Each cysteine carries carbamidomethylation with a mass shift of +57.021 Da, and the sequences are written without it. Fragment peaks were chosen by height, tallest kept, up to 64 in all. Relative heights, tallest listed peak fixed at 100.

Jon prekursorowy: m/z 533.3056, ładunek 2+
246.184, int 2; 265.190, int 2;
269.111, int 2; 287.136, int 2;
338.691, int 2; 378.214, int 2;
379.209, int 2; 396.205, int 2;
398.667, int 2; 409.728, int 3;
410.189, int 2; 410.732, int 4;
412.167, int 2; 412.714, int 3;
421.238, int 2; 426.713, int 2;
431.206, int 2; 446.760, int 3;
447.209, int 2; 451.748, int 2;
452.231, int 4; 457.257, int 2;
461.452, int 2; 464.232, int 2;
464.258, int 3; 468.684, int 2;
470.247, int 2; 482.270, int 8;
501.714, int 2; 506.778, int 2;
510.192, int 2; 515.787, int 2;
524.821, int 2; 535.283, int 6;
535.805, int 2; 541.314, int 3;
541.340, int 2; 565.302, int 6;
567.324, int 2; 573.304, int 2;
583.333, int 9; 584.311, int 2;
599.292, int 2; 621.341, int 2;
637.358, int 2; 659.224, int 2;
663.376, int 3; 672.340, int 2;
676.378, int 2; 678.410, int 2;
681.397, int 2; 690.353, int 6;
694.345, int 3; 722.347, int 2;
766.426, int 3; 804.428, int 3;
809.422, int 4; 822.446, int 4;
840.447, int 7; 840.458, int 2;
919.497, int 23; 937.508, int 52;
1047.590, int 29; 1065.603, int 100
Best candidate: KPGSITPHTK - almost certain
Precursor mass error: -1.1 ppm
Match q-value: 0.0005
Protein match: Elongation factor Tu (tufA, Q99QM0)
Residues: 297-306
Measured neutral mass: 1064.597 Da
Stretches of unproven order: G3-T6
Peak labels: 482.270 [y4] | 840.458 [y8] | 937.508 [y9 +P] | 681.397 [b7] | 409.728 [b8^2 +H] | 919.497 [b9 +T] | 464.258 [y4-H2O] | 565.302 [y5-H2O] | 822.446 [y8-H2O] | 663.376 [b7-H2O] | 1065.603 [parent]

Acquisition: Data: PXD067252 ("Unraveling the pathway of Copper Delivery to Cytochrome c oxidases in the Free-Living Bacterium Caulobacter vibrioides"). Organism: Caulobacter vibrioides NA1000. The study examines how Caulobacter vibrioides delivers copper to its aa3-type and cbb3-type cytochrome c oxidases, including the roles of the FixI ATPase, the PccA chaperone, CtaG and the outer membrane receptor TccA. Label-free proteomics compared whole-cell proteomes of wild type and Cu-trafficking or oxidase mutants, and of cells grown aerobically or microaerobically in PYE medium. Sample details: strain: NA1000; material: whole cells. Peptides were generated by digestion with trypsin. MS instrument: timsTOF Pro.